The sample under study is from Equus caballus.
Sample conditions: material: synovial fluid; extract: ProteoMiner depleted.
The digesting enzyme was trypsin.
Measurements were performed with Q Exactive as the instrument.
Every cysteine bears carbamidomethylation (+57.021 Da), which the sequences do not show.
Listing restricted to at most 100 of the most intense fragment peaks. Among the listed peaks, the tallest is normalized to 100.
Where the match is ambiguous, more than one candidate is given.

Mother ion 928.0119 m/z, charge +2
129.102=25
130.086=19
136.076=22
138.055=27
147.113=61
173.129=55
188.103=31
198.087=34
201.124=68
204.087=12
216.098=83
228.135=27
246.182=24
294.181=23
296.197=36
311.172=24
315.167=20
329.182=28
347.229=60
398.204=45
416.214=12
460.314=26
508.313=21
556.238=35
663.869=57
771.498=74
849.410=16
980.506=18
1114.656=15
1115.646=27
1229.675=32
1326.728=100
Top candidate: LSINTPN(+0.98)SQQPLTITVK (65%); or LSINTPNSQQ(+0.98)PLTITVK (20%); or LSINTPNSQ(+0.98)QPLTITVK (15%)
The site of the modification is ambiguous.
From protein: Complement C3 (C3, A0A9L0RG95)
Location: 481-497
Fragment assignments (first sequence): 129.10 is y1-H2O, 130.09 is y1-NH3, 147.11 is y1, 173.13 is a2, 188.10 is int(NT-CO), 198.09 is int(NT-H2O), 201.12 is b2, 216.10 is int(NT), 228.14 is int(IN), 246.18 is y2, 296.20 is b3-H2O, 311.17 is int(INT-H2O), 315.17 is int(SIN), 329.18 is int(INT), 347.23 is y3, 416.21 is int(SINT), 460.31 is y4, 556.24 is int(PN(+0.98)SQQ), 663.87 is y12++, 771.50 is y7, 1114.66 is y10, 1229.68 is y11, 1326.73 is y12